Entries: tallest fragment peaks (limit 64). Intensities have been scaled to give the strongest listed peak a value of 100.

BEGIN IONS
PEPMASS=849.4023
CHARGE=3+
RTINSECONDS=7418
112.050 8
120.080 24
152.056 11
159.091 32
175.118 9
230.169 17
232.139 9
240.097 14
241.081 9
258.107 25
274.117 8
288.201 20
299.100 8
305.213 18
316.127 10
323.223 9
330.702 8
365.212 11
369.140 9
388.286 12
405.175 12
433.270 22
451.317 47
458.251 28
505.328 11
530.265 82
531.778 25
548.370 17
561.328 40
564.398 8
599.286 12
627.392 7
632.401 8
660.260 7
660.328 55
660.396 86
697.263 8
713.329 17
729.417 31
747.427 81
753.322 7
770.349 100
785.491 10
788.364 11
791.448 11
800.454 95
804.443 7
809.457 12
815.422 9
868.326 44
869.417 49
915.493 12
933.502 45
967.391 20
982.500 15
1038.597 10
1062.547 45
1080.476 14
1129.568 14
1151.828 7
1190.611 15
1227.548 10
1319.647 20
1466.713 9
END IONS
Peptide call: (+304.21)-QQVSWEQEFLVGNS(+79.97)PGGSGR
Confidence: 0.99
Backbone bonds with an ion: 15 of 19 | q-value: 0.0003 | Observed mass: 2545.185 Da | Residues whose order the peaks leave open: G12-N13, P15-S18
Identified fragments: 120.080 -> immonium F, 159.091 -> immonium W, 175.118 -> y1, 232.139 -> y2, 240.097 -> int EQ-H2O, 258.107 -> int EQ, 274.117 -> int SW, 305.213 -> intact tag, 316.127 -> int WE, 405.175 -> int QEF, 433.270 -> b1, 530.265 -> y6, 561.328 -> b2, 599.286 -> y7-H3PO4, 632.401 -> a3, 660.396 -> b3, 697.263 -> y7, 713.329 -> y8-H3PO4, 729.417 -> b4-H2O, 747.427 -> b4, 770.349 -> y9-H3PO4, 868.326 -> y9, 869.417 -> y10-H3PO4, 915.493 -> b5-H2O, 933.502 -> b5, 967.391 -> y10, 982.500 -> y11-H3PO4, 1062.547 -> b6, 1080.476 -> y11, 1129.568 -> y12-H3PO4, 1190.611 -> b7, 1227.548 -> y12, 1319.647 -> b8, 1466.713 -> b9

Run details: Recorded for this sample: fraction: 1. Cleaved with trypsin. Fragmentation by HCD.